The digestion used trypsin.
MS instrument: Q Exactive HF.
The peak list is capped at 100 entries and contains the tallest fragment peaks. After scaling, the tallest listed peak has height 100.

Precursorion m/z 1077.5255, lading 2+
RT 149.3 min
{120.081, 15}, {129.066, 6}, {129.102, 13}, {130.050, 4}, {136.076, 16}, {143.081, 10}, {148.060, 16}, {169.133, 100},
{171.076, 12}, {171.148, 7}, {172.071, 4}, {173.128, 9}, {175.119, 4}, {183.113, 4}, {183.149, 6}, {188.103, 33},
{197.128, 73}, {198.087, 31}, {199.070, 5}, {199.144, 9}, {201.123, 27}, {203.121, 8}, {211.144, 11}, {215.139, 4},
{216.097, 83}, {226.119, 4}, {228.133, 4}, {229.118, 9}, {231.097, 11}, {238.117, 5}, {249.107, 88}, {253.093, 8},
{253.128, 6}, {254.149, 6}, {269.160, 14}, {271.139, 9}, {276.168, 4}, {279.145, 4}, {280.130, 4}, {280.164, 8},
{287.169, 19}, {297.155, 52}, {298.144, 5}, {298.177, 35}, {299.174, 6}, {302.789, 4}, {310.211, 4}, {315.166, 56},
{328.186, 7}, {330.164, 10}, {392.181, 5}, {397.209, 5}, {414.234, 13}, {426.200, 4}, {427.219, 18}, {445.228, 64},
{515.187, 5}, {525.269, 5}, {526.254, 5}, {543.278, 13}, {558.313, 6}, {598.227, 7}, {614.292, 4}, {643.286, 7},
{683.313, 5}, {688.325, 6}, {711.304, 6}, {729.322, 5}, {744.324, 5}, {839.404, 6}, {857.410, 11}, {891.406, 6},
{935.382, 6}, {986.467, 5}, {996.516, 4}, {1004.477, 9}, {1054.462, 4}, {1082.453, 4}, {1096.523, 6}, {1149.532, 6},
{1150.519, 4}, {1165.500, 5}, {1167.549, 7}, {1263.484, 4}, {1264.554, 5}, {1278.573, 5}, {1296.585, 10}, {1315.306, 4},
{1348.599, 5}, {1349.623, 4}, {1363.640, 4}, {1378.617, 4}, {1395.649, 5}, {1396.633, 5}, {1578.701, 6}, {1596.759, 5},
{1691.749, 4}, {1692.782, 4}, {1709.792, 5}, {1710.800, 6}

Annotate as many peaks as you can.
imm. F	120.081
y1-18	130.050
imm. Y	136.076
y1	148.060
PV-28 internal	169.133
VV-28 internal	171.148
TV-28 internal	173.128
TV-18 internal	183.113
LP-28 internal	183.149
a2	188.103
PV internal	197.128
b2-18	198.087
b2-17	199.070
VV internal	199.144
TV internal	201.123
LP internal	211.144
TL internal	215.139
b2	216.097
VE internal	229.118
y2-18	231.097
y2	249.107
DH internal	253.093
FK internal	276.168
PVT-18 internal	280.164
a3	287.169
b3-18	297.155
PVT internal	298.177
LPV internal	310.211
b3	315.166
VVE internal	328.186
y3-18	330.164
VEY internal	392.181
b4-17	397.209
b4	414.234
y4-18	427.219
y4	445.228
DHDF internal	515.187
b5-18	525.269
b5-17	526.254
b5	543.278
y5	558.313
b6-18	688.325
b9	1096.523
b14-17	1692.782

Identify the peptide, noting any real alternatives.
NTVVEYFKDHDFTLPVTE
ID confidence: 0.99

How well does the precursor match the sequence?
Calculated m/z: 1077.5231; error: +2.2 ppm.

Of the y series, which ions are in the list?
y1, y2, y4 and y5.

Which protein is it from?
Hydrolase (PMI2875, B4EZB5, Proteus mirabilis), residues 188 to 205.